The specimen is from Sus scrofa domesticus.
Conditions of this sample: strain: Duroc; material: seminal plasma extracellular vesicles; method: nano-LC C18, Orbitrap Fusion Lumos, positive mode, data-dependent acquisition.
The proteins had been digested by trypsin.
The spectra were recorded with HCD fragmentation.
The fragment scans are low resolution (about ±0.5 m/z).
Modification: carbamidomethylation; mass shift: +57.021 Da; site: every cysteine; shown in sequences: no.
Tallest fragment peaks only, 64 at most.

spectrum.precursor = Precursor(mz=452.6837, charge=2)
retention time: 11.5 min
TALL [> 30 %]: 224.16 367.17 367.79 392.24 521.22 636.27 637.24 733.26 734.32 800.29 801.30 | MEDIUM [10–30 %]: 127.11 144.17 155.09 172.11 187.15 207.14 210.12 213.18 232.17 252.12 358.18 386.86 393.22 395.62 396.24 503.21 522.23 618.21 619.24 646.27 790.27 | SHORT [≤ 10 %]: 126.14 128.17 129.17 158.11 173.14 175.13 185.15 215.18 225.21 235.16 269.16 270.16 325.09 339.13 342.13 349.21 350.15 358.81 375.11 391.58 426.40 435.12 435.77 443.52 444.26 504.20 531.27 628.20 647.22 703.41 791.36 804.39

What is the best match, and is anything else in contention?
NGPDECGR - confident, 99%

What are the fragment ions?
175.13,y_1
232.17,y_2
392.24,y_3
521.22,y_4
636.27,y_5
733.26,y_6
790.27,y_7
395.62,y_7(2+)
172.11,b_2
269.16,b_3
158.11,y_1-NH3
215.18,y_2-NH3
375.11,y_3-NH3
503.21,y_4-H2O
618.21,y_5-H2O
155.09,b_2-NH3
252.12,b_3-NH3
144.17,a_2
367.17,y_6(2+) or b_4-NH3
393.22,y_3 13C
522.23,y_4 13C
637.24,y_5 13C
791.36,y_7 13C